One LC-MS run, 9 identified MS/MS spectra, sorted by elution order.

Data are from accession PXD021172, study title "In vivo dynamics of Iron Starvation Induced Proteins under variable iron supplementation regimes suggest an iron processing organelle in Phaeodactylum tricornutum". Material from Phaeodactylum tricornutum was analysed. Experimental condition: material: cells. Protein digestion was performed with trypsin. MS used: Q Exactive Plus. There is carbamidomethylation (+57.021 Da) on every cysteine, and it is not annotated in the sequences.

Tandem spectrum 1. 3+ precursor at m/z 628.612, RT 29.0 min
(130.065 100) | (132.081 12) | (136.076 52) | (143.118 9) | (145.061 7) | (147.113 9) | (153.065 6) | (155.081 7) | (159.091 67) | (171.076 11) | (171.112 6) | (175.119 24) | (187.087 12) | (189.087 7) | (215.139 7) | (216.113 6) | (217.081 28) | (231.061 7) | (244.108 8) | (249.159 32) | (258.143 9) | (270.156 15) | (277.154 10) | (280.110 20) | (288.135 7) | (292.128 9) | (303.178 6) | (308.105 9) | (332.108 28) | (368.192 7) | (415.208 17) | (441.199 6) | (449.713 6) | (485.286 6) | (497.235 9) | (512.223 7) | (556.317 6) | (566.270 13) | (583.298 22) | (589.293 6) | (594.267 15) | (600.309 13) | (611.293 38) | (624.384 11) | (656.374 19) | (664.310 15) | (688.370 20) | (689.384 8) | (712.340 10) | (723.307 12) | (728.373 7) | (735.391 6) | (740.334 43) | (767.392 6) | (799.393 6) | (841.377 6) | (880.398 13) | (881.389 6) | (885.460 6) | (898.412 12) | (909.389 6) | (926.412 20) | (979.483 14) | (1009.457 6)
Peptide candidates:
  CFLKDPDDTQDM(+15.99)VQR | 0.90
Cleavages seen: 4 of 14; From protein: Beta-adaptin appendage C-terminal subdomain domain-containing protein (PtAP1/2beta, B7S4C6); Taxon: Phaeodactylum tricornutum
Peak labels:
175.119  y1
280.110  a2
303.178  y2
308.105  b2
485.286  y4-CH4SO
600.309  y5-CH4SO
664.310  b5
723.307  y12-H2O²⁺
728.373  y6-CH4SO

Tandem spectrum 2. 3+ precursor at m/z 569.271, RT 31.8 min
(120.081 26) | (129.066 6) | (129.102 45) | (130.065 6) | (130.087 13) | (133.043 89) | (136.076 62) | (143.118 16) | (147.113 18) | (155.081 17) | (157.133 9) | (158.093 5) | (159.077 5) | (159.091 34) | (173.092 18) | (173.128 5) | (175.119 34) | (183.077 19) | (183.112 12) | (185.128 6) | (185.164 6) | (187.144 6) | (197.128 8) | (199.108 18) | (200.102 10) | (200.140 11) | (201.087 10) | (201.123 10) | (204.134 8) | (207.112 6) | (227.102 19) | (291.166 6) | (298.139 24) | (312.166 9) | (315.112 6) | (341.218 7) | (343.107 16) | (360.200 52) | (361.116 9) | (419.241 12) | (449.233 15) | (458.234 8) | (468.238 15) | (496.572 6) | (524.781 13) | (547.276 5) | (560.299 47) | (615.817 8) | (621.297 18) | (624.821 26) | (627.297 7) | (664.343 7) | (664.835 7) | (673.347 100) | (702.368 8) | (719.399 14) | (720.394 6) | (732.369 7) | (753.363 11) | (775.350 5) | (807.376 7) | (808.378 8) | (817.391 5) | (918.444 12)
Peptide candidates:
  EACPEAITDGSRPFR | 0.99
Cleavages seen: 9 of 14; From protein: Mechanosensitive ion channel MscS domain-containing protein (PTTT1_LOCUS48479, A0A8J9XC54); Taxon: Phaeodactylum tricornutum
Peak labels:
120.081  immonium F
133.043  immonium C(cam)
157.133  internal AI-CO
158.093  y1-NH3
173.092  a2
175.119  y1
183.077  b2-H2O
185.128  internal AI
199.108  internal PE-CO
201.087  b2
227.102  internal PE
298.139  internal PEA
343.107  b3-H2O
360.200  y6²⁺
361.116  b3
419.241  y3
449.233  y12³⁺
468.238  y8²⁺
524.781  y9²⁺
560.299  y10²⁺
615.817  y11-H2O²⁺
624.821  y11²⁺
627.297  internal PEAITD
664.343  y12-H2O²⁺
664.835  y12-NH3²⁺
673.347  y12²⁺
702.368  y6-NH3
719.399  y6
753.363  y13²⁺
817.391  y7-NH3
918.444  y8-NH3

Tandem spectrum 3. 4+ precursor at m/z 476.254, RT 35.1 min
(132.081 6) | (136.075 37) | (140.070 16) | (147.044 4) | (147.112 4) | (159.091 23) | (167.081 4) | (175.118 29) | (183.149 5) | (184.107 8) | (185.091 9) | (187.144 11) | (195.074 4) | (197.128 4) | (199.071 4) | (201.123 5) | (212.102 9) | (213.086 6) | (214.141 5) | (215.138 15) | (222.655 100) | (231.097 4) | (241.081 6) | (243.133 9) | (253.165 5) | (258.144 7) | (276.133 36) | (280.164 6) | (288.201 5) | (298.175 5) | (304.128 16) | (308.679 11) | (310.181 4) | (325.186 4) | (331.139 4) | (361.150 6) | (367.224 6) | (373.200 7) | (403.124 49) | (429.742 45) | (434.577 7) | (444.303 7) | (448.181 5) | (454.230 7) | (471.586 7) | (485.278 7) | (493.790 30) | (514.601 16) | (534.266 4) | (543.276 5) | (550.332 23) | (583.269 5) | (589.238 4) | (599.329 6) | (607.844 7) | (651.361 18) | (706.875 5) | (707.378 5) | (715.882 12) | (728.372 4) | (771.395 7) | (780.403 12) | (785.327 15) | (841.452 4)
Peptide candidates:
  QTLEESDLKLEGDLRR | 0.99
Cleavages seen: 11 of 15; From protein: Small ribosomal subunit protein uS13c (rps13, A0T0J8); Taxon: Phaeodactylum tricornutum
Peak labels:
175.118  y1
187.144  internal TL-CO
197.128  internal TL-H2O
212.102  b2-H2O
213.086  b2-NH3
214.141  y3-NH3²⁺
215.138  internal TL
222.655  y3²⁺
243.133  internal LE
308.679  y5²⁺
325.186  b3-H2O
367.224  y9³⁺
373.200  y6²⁺
429.742  y7²⁺
434.577  y11³⁺
444.303  y3
454.230  b4-H2O
485.278  y8-NH3²⁺
493.790  y8²⁺
550.332  y9²⁺
583.269  b5-H2O
599.329  y5-NH3
607.844  y10²⁺
651.361  y11²⁺
706.875  y12-H2O²⁺
707.378  y12-H2O²⁺ isotope
715.882  y12²⁺
728.372  y6-NH3
771.395  y13-H2O²⁺
780.403  y13²⁺
785.327  b7-H2O
841.452  y7-NH3

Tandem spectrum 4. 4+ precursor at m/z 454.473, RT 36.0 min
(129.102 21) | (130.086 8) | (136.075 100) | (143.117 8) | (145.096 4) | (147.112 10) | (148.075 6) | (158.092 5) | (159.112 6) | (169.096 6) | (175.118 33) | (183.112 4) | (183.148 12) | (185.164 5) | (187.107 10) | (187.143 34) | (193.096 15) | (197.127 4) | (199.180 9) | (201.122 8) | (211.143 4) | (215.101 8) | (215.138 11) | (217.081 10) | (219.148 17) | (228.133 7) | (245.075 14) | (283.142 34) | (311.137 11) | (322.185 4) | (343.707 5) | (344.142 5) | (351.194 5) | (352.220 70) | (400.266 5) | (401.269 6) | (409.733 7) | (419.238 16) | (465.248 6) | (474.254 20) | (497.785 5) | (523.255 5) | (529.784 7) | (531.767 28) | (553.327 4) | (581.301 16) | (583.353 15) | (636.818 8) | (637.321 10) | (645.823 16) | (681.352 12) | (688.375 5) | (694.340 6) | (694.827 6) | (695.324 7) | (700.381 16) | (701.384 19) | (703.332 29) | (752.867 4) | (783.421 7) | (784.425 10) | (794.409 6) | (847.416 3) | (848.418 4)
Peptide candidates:
  YFVDEVDEDKRPFR | 0.99
Cleavages seen: 11 of 13; From protein: Large ribosomal subunit protein uL18 C-terminal eukaryotes domain-containing protein (PTTT1_LOCUS2792, A0A8J9RYD6); Taxon: Phaeodactylum tricornutum
Peak labels:
136.075  immonium Y
158.092  y1-NH3
175.118  y1
187.107  internal VD-CO
215.101  internal VD
217.081  internal DE-CO
245.075  internal DE
283.142  a2
311.137  b2
322.185  y2
343.707  y5-NH3²⁺
344.142  internal VDE
352.220  y5²⁺
409.733  y6²⁺
419.238  y3
465.248  y7-H2O²⁺
474.254  y7²⁺
523.255  y8-NH3²⁺
531.767  y8²⁺
581.301  y9²⁺
636.818  y10-H2O²⁺
637.321  y10-H2O²⁺ isotope
645.823  y10²⁺
694.827  y11-NH3²⁺
695.324  y11-NH3²⁺ isotope
703.332  y11²⁺
752.867  y12²⁺

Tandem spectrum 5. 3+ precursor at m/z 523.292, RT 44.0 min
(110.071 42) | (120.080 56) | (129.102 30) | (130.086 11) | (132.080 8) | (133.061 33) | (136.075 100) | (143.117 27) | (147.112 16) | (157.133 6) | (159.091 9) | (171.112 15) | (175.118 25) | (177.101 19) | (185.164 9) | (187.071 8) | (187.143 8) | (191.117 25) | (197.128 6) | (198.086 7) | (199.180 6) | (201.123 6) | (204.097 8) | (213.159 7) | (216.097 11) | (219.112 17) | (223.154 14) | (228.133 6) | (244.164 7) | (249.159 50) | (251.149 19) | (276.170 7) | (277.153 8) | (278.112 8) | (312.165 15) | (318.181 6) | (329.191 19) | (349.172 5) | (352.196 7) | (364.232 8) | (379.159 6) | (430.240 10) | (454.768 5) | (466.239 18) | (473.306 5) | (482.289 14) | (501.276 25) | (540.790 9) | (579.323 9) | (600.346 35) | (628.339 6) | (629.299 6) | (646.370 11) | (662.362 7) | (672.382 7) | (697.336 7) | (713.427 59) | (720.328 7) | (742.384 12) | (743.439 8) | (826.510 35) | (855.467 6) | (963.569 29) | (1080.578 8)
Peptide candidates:
  AFVAVGDGAGHIGLGVK | 0.90
Cleavages seen: 6 of 16; From protein: Small ribosomal subunit protein uS5 (PTTT1_LOCUS50395, A0A8J9TYP1); Taxon: Phaeodactylum tricornutum
Peak labels:
110.071  immonium H
120.080  immonium F
129.102  y1-H2O
130.086  y1-NH3
147.112  y1
191.117  a2
219.112  b2
318.181  b3
454.768  y10²⁺
473.306  y5
540.790  y12²⁺
1080.578  y12

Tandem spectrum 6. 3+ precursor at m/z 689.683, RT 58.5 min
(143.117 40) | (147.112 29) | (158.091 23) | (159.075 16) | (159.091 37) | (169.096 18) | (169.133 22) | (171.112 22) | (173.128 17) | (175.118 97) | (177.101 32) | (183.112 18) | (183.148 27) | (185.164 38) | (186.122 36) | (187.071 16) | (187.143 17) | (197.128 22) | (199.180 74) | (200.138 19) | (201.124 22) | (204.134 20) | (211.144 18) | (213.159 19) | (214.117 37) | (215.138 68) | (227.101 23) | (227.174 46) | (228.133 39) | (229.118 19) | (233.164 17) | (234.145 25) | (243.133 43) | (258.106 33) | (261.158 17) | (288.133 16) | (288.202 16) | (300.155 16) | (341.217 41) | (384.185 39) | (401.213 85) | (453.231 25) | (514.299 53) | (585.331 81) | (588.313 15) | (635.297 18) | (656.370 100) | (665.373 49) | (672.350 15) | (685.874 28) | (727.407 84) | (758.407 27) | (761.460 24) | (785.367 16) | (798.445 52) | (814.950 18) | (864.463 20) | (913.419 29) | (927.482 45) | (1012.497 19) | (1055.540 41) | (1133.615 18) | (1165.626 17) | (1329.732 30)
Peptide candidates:
  ELLDADQQVQEAAAAIPER | 0.99
Cleavages seen: 12 of 18; From protein: Transmembrane protein (PTTT1_LOCUS52346, A0A8J9TG07); Taxon: Phaeodactylum tricornutum
Peak labels:
158.091  y1-NH3
159.075  internal DA-CO
175.118  y1
183.148  internal IP-CO
187.071  internal DA
199.180  internal LL-CO
200.138  internal QV-CO
201.124  internal LD-CO
211.144  internal IP
214.117  internal AAA
215.138  a2
227.101  internal PE
227.174  internal LL
228.133  internal QV
229.118  internal LD
243.133  b2
258.106  internal QE
300.155  internal LDA
384.185  y3-NH3
401.213  y3
453.231  b4-H2O
514.299  y4
585.331  y5
656.370  y6
727.407  y7
785.367  b7
798.445  y8
913.419  b8
927.482  y9
1012.497  b9
1055.540  y10

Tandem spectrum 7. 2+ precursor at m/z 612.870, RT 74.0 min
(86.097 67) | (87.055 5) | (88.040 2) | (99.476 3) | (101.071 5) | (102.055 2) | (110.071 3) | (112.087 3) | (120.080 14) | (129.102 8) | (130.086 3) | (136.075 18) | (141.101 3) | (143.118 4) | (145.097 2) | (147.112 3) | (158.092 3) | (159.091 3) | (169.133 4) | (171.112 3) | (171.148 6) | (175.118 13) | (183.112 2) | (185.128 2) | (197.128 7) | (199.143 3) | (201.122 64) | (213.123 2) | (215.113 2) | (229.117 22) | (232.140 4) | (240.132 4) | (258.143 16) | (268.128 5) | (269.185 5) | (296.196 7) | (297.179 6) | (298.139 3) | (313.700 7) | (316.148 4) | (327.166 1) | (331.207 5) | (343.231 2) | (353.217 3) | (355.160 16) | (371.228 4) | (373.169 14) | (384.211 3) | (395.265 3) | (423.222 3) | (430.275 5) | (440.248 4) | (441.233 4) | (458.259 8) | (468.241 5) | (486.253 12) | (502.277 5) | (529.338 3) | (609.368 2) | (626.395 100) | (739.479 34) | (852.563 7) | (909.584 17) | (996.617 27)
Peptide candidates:
  DLSGLLPVVVGR | 0.99
Cleavages seen: 10 of 11; From protein: EGF-like domain-containing protein (PHATRDRAFT_42990, B7FQ92); Taxon: Phaeodactylum tricornutum
Peak labels:
86.097  immonium L/I
88.040  a1
112.087  immonium R-NH3
143.118  internal GL-CO
158.092  y1-NH3
169.133  internal PV-CO
171.112  internal GL
171.148  internal VV-CO
175.118  y1
197.128  internal PV
199.143  internal VV
201.122  a2
215.113  y2-NH3
229.117  b2
232.140  y2
240.132  internal LSG-H2O
258.143  internal LSG
296.196  internal PVV
298.139  b3-H2O
313.700  y6²⁺
316.148  b3
331.207  y3
355.160  b4-H2O
371.228  internal LSGL
373.169  b4
395.265  internal PVVV
430.275  y4
458.259  a5
468.241  b5-H2O
486.253  b5
529.338  y5
609.368  y6-NH3
626.395  y6
739.479  y7
852.563  y8
909.584  y9
996.617  y10

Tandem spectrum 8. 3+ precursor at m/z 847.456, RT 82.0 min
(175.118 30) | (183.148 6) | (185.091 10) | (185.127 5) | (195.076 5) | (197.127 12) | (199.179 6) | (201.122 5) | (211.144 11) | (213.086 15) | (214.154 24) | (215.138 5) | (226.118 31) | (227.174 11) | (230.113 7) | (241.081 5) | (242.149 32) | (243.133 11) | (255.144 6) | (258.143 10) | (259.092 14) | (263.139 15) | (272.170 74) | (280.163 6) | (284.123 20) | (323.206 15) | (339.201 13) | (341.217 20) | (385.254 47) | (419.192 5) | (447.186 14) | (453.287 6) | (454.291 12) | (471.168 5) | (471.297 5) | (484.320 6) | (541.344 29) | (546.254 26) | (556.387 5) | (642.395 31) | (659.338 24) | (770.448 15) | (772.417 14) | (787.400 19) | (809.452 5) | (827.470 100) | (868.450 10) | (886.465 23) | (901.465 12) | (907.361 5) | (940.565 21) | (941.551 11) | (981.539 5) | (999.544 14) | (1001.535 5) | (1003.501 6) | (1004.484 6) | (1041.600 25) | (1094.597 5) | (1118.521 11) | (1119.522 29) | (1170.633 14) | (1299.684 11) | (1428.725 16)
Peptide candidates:
  QIVPADYVLLEEETLGQTGVLPR | 0.99
Cleavages seen: 17 of 22; From protein: 1-alkyl-2-acetylglycerophosphocholine esterase (PTTT1_LOCUS43594, A0A8J9SGI0); Taxon: Phaeodactylum tricornutum
Peak labels:
175.118  y1
183.148  internal LP-CO
197.127  internal VP
199.179  internal LL-CO
211.144  internal LP
214.154  a2
215.138  internal TL
227.174  internal LL
230.113  internal QT
241.081  internal EE-H2O
242.149  b2
243.133  internal LE
255.144  y2-NH3
258.143  internal TGV
259.092  internal EE
263.139  internal YV
272.170  y2
284.123  internal PAD
323.206  b3-H2O
341.217  b3
385.254  y3
447.186  internal PADY
484.320  y4
541.344  y5
546.254  internal PADYV
642.395  y6
659.338  internal PADYVL
770.448  y7
787.400  b7
809.452  y8-H2O
827.470  y8
868.450  b8-H2O
886.465  b8
981.539  b9-H2O
999.544  b9
1041.600  y10
1170.633  y11
1299.684  y12
1428.725  y13

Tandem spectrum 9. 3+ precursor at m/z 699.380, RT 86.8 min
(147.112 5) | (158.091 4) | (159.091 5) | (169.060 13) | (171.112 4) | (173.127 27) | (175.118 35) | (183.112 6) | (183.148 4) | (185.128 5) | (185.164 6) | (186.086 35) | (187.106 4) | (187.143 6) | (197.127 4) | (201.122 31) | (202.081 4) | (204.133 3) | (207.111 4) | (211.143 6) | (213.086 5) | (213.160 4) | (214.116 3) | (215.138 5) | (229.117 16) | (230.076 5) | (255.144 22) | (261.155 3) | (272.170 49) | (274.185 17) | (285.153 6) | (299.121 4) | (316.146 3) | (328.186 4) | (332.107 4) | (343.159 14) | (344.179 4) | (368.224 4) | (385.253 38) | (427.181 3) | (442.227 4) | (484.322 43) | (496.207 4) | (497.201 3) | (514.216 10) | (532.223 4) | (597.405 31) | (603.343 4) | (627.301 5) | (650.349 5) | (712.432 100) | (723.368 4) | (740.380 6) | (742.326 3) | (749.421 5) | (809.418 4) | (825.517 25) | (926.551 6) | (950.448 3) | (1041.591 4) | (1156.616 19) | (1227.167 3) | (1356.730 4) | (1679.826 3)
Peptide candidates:
  GQVNDLLSLDDTIDLVIPR | 0.99
Cleavages seen: 15 of 18; From protein: Delta-1-pyrroline-5-carboxylate synthase (P5CS, B7GBH2); Taxon: Phaeodactylum tricornutum
Peak labels:
158.091  a2
169.060  b2-NH3
173.127  internal LS-CO
175.118  y1
183.112  internal LS-H2O
183.148  internal IP-CO
185.164  internal LV-CO
186.086  b2
187.143  internal TI-CO
197.127  internal TI-H2O
201.122  internal LS
202.081  internal ND-CO
211.143  internal IP
213.160  internal LV
214.116  internal VN
215.138  internal TI
229.117  internal DL
230.076  internal ND
255.144  y2-NH3
272.170  y2
285.153  b3
316.146  internal SLD
328.186  internal DLV
332.107  internal DDT
343.159  internal NDL
368.224  y3-NH3
385.253  y3
442.227  internal VNDL
484.322  y4
496.207  b5-H2O
497.201  b5-NH3
514.216  b5
597.405  y5
627.301  b6
712.432  y6
723.368  b7-NH3
740.380  b7
809.418  b8-H2O
825.517  y7
926.551  y8
1041.591  y9
1156.616  y10
1356.730  y12